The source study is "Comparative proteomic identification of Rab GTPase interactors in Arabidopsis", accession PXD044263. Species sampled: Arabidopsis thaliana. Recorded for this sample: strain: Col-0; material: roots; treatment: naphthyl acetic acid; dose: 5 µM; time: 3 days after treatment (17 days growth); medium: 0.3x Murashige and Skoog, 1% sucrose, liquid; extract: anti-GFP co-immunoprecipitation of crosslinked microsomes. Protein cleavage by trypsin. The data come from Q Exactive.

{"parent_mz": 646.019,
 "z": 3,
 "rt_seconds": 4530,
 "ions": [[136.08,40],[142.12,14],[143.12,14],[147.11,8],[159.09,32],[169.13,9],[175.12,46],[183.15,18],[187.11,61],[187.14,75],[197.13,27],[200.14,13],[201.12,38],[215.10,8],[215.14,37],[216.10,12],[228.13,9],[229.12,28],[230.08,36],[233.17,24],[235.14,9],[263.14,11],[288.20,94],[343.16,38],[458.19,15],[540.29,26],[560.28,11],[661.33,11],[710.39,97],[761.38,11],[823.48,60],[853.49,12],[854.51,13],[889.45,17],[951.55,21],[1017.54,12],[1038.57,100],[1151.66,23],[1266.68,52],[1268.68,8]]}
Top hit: ITIDNIDISQIGLHDLR
Certainty: 99%
Close rivals: n/a
Mods: none | Calculated mass: 1935.0425 Da | Share of listed intensity explained: 69% | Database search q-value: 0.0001
Peak labels: 175.12 is y1 | 288.20 is y2 | 540.29 is y4 | 710.39 is y6 | 823.48 is y7 | 1038.57 is y9 | 1151.66 is y10 | 1266.68 is y11 | 215.14 is b2 | 197.13 is b2-H2O | 187.14 is a2 | 200.14 is internal NI-CO | 201.12 is internal IS | 216.10 is internal SQ | 228.13 is internal NI | 229.12 is internal ID | 230.08 is internal DN | 343.16 is internal IDN | 458.19 is internal DNID